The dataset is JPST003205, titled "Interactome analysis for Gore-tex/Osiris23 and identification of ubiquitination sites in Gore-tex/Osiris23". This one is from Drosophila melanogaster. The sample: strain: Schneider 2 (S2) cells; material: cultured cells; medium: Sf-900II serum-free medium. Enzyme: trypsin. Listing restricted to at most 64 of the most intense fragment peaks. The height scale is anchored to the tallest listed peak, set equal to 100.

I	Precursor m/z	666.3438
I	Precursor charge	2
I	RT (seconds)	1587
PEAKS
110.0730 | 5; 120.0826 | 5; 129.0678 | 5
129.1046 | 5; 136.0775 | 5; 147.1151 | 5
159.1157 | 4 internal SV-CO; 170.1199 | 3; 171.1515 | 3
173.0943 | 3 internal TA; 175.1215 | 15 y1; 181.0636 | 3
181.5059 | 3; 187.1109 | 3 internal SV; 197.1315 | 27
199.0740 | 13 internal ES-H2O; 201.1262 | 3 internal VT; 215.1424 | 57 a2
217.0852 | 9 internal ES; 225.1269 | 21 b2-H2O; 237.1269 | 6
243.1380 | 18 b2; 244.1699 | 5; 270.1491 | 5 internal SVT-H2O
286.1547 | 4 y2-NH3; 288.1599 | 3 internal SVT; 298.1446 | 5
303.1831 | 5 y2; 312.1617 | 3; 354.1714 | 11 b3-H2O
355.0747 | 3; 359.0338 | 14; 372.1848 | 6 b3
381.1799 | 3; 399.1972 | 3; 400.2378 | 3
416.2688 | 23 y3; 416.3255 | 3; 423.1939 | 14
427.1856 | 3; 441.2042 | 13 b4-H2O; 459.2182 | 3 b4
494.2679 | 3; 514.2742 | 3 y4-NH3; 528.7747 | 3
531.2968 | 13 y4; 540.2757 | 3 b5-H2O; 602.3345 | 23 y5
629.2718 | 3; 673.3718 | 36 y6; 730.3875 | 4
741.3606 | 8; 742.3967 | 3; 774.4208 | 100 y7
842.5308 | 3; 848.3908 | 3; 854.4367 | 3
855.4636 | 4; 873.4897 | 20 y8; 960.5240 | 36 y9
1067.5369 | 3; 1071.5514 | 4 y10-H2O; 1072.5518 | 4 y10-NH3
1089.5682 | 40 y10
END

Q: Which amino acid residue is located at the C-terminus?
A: Arginine (R)

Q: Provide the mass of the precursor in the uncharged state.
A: 1330.673 Da, i.e. (m/z − 1.00728) × 2.

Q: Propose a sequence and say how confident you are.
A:
#1 EIESVTAADIQR, probability 0.99

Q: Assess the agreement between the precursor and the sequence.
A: The mass error is +0.1 ppm, as the calculated m/z is 666.3437.

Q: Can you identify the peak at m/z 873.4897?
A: The peak at m/z 873.4897 belongs to y8, i.e. the last 8 residues (VTAADIQR), charge 1+.

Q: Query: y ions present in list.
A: y1, y2, y3, y4, y5, y6, y7, y8, y9 and y10.

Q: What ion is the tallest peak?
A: At m/z 774.4208 the ion is y7, which denotes the last 7 residues (TAADIQR), charge 1+.